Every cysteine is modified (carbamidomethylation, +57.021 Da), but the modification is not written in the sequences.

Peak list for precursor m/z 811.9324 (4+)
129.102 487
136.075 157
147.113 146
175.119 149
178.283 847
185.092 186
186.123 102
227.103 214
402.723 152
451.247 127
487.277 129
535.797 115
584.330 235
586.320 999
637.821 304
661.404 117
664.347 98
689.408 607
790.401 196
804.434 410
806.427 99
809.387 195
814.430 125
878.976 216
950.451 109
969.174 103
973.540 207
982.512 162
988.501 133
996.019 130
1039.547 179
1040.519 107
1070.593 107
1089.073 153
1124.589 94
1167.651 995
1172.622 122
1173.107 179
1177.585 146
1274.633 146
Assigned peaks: y1 +K = 147.113; y5 = 664.347; y8 +PVL = 973.540; y8^2+ = 487.277; y9 +P = 1070.593; y9^2+ = 535.797; y10 +P = 1167.651; y10^2+ = 584.330; y18^2+ = 988.501; y22^2+ = 1172.622; y23^3+ +P = 814.430; b7 = 804.434; b7^2+ = 402.723; b8^2+ +P = 451.247; b20^2+ = 1039.547; b23^3+ +PPP = 790.401; y1-18 = 129.102; a2 = 185.092; internal PPRLPQ = 689.408
Proposed peptide: DPPRLPQPPALSPTSLHSADPPPVLTMERK
Certainty: strong, 90%
Share of listed intensity explained: 50%
Bonds covered: 9 of 29
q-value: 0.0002
Protein: Piwi-like protein 2 (Piwil2, Q8CDG1)
Organism: Mus musculus
Residues whose order the peaks leave open: D1-Q7, P9-S12, P13-D20, V24-L25, T26-R29

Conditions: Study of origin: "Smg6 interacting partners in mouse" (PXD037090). The specimen is from Mus musculus. Sample conditions: material: chromatoid body from testis; genotype: control (Smg6 floxed, Ngn3-Cre negative); extract: DDX4 immunoprecipitation (chromatoid body isolation). Peptides were produced with trypsin as the protease. The peptide ions were fragmented by HCD; the mass spectrometer was LTQ Orbitrap Elite.